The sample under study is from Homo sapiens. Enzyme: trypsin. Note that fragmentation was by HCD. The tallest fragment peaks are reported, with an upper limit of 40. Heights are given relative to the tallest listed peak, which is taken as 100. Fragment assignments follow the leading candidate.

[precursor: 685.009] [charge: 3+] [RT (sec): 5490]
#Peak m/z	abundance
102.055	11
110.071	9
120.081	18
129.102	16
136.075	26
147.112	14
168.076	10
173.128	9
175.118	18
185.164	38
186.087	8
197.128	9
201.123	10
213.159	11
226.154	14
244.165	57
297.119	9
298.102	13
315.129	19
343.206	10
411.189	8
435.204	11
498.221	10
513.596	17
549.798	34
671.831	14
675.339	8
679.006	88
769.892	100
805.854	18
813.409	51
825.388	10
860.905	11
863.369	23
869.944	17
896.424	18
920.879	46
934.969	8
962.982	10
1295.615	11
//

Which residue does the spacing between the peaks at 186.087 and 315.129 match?
The two peaks differ by 129.042; this matches glutamate (E), residue mass 129.043.

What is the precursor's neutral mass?
That works out to 2052.005 Da: (m/z − 1.00728) × 3.

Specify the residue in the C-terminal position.
Lysine, symbol K.

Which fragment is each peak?
147.112 y1 | 244.165 y2 | 549.798 y10^2+ | 671.831 y12^2+ | 769.892 y14^2+ | 813.409 y15^2+ | 869.944 y16^2+ | 962.982 y18^2+ | 186.087 b2 | 315.129 b3 | 129.102 y1-H2O | 226.154 y2-H2O | 168.076 b2-H2O | 297.119 b3-H2O | 298.102 b3-NH3 | 411.189 b4-NH3 | 498.221 b5-NH3 | 825.388 b15-H2O^2+ | 860.905 b16-H2O^2+ | 896.424 b17-H2O^2+ | 679.006 precursor-H2O^3+ | 173.128 int(LS-CO) | 197.128 int(PV) | 201.123 int(LS) | 102.055 imm E

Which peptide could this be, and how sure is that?
QGELSPVEDQREGLEAAPK (confidence 0.99)

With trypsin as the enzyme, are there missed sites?
The peptide has 1, after R11.

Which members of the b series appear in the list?
b2 and b3.

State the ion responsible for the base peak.
What appears at m/z 769.892 is y14^2+, namely the last 14 residues (PVEDQREGLEAAPK), charge 2+.

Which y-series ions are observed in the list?
y1, y2, y10, y12, y14, y15, y16 and y18.